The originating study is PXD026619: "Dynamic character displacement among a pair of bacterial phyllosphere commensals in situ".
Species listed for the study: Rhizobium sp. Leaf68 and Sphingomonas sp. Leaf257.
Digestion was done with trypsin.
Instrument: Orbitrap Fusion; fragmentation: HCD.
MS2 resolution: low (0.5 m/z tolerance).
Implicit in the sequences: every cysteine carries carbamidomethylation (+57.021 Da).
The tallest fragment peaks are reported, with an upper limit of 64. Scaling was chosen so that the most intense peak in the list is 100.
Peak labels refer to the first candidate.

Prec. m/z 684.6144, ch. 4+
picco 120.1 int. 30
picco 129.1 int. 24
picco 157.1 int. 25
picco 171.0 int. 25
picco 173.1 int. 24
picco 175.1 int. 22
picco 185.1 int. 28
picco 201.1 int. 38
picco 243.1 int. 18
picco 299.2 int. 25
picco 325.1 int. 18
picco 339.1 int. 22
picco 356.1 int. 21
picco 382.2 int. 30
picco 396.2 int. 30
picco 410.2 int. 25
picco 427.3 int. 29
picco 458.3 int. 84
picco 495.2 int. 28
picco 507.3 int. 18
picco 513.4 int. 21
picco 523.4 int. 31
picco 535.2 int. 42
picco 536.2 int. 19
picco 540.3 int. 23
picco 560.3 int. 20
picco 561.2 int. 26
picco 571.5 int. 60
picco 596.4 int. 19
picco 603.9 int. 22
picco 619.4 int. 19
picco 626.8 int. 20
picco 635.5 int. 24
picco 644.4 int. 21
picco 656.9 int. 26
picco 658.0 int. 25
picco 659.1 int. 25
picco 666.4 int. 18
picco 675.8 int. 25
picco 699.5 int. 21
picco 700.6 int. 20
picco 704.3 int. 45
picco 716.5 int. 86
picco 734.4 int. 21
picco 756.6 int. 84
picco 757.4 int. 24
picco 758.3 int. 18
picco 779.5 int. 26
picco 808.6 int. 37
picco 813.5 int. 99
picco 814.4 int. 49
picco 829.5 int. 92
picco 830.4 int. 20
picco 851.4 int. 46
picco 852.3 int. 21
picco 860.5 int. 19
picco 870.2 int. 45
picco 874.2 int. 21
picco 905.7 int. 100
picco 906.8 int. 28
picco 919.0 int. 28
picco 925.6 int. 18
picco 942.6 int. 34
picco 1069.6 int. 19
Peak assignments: 120.1: a1; 157.1: y1-H2O; 175.1: y1; 201.1: y3^2; 458.3: y4; 507.3: b6; 571.5: y5; 635.5: b7; 656.9: b13^2; 699.5: y7; 716.5: b8-H2O; 734.4: b8; 756.6: y8; 813.5: y9; 814.4: y9 13C; 870.2: b17^2; 905.7: b18^2
Matches:
#1 M(+15.99)SGASGKVPCAIHLSPEAIGGGAIGLIR (confidence 90%)
PTMs: oxidation on M1; Elemental formula: C117H199N35O36S2; Mass error: +1.0 ppm; Protein: Phosphogluconate dehydratase (edd, A0A7Y7UPC5); Measured neutral mass: 2734.428 Da